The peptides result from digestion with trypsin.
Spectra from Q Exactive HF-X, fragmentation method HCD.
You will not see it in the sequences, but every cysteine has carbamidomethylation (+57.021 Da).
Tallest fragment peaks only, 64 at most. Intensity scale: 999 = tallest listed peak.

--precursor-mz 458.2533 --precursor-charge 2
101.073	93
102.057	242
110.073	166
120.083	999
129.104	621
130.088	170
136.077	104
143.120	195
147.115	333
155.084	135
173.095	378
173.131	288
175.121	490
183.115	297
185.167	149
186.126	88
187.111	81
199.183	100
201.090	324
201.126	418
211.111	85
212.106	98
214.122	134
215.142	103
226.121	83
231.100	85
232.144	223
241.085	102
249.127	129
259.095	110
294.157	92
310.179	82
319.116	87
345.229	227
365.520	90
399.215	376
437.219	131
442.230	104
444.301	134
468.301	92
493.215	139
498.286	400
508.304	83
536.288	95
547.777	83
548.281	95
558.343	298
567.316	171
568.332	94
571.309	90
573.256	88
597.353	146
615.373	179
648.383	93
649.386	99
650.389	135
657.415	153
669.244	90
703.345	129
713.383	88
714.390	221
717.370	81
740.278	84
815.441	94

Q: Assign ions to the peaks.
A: 102.06 is a1, 175.12 is y1, 231.10 is a2, 232.14 is y2, 241.09 is b2-H2O, 259.10 is b2, 345.23 is y3, 444.30 is y4, 558.34 is y5, 657.42 is y6

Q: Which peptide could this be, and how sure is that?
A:
- EEVNVIGR | 0.99